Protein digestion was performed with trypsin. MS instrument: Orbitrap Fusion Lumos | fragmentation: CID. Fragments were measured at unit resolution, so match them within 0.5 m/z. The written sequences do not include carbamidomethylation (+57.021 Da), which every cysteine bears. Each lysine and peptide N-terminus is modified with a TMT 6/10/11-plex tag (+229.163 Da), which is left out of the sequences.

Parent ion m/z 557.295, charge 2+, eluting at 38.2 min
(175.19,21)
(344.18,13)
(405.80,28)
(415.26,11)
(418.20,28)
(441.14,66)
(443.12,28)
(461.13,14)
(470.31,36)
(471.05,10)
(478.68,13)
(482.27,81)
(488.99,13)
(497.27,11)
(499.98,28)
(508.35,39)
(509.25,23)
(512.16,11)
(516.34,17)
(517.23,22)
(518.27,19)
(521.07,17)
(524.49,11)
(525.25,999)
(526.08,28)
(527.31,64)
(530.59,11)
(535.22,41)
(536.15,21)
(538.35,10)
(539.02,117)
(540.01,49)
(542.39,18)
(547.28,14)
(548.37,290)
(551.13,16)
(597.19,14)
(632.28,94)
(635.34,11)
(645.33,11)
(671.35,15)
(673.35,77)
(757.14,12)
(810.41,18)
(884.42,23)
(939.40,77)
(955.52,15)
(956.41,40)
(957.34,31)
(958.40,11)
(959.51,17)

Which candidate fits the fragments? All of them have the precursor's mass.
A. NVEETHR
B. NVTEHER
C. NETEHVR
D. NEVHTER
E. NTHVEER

B
Ion types: b and y; matched: 7 for A, 10 for B, 5 for C, 7 for D and 6 for E.

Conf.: 0.90
Assigned peaks: precursor-H2O++ = 548.37 | b4 = 673.35 | b6 = 939.40 | y3 = 441.14 | b3-NH3 = 527.31 | b6++ = 470.31 | b5++ = 405.80 | b2 = 443.12 | y1 = 175.19